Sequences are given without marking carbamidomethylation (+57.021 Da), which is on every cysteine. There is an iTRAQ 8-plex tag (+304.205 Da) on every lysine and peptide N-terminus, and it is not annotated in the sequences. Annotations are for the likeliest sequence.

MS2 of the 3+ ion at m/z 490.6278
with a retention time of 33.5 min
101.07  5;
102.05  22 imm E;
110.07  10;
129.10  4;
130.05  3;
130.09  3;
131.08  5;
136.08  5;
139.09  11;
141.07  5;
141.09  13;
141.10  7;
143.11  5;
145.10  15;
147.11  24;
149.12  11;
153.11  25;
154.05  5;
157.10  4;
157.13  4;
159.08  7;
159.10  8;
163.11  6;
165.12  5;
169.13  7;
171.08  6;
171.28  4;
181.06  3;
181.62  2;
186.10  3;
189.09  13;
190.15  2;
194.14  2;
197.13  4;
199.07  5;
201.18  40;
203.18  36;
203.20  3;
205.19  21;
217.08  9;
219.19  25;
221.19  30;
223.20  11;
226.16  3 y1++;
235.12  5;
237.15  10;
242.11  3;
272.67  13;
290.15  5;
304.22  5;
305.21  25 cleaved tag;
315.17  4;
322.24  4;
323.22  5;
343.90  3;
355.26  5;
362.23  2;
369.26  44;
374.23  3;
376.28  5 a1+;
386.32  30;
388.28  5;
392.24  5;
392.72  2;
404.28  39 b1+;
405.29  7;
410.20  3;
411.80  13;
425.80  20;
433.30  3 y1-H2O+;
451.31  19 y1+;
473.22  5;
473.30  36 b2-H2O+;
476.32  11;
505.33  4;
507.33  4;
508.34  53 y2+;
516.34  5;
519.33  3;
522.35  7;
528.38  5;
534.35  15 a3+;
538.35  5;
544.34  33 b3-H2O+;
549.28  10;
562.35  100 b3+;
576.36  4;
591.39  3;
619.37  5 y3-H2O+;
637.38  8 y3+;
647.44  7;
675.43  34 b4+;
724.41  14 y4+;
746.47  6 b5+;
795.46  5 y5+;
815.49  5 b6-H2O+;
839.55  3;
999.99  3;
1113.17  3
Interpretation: VSAIASEGK - very strong
Chemical formula: C50[13C]14H112N16[15N]2O20
Theoretical neutral mass: 1468.8711 Da
Error: -6.5 ppm
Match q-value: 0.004

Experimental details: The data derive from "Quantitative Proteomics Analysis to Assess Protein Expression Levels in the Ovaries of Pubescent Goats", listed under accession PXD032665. Sample species: Capra hircus. Conditions of this sample: strain: Anhui white goat; material: ovary; itraq mix: prepubertal and pubertal ovaries. Enzyme used for proteolysis: trypsin. For these measurements the instrument was Q Exactive HF.